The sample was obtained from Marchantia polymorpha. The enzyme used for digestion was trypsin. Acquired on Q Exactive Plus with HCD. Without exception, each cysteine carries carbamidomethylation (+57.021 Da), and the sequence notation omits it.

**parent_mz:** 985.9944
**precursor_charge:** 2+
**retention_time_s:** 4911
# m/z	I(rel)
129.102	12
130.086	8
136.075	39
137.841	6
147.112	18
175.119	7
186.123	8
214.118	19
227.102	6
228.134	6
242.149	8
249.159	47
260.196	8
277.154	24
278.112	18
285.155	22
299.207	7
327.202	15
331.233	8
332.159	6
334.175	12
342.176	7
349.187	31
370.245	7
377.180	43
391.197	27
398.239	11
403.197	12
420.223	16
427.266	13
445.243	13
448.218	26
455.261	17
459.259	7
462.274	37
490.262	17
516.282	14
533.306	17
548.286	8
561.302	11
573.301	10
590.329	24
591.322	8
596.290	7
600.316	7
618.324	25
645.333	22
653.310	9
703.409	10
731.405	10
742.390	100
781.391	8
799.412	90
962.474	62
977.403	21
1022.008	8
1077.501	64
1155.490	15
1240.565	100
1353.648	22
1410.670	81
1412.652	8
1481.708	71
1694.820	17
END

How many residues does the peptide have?
It has 19 residues.

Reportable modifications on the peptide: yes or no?
The answer is no.

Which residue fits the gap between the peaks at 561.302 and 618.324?
gap=57.022; residue=glycine (G); residue mass=57.021

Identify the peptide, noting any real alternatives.
1. IYGGVAGLYDYGPPGCAIK	90%

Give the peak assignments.
742.390 -> y7 | 1240.565 -> y11 | 799.412 -> y8 | 1410.670 -> y13 | 1481.708 -> y14 | 1077.501 -> y10 | 962.474 -> y9 | 249.159 -> a2 | 377.180 -> YGGV internal | 136.075 -> imm(Y) | 462.274 -> a5 | 391.197 -> b4 | 618.324 -> b7 | 277.154 -> b2 | 590.329 -> a7 | 645.333 -> y6 | 285.155 -> GGVA internal | 1353.648 -> y12 | 214.118 -> GGV internal | 147.112 -> y1 | 278.112 -> YGG internal | 533.306 -> a6 | 490.262 -> b5 | 1694.820 -> y17 | 129.102 -> y1-H2O | 334.175 -> b3 | 561.302 -> b6 | 703.409 -> a8 | 731.405 -> b8 | 242.149 -> AGL internal | 130.086 -> y1-NH3 | 331.233 -> y3 | 548.286 -> y5 | 260.196 -> y2 | 600.316 -> b7-H2O | 228.134 -> GVA internal

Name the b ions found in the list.
b2, b3, b4, b5, b6, b7 and b8.

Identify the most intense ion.
m/z 742.390 is due to y7, that is, the last 7 residues (PPGCAIK), charge 1+.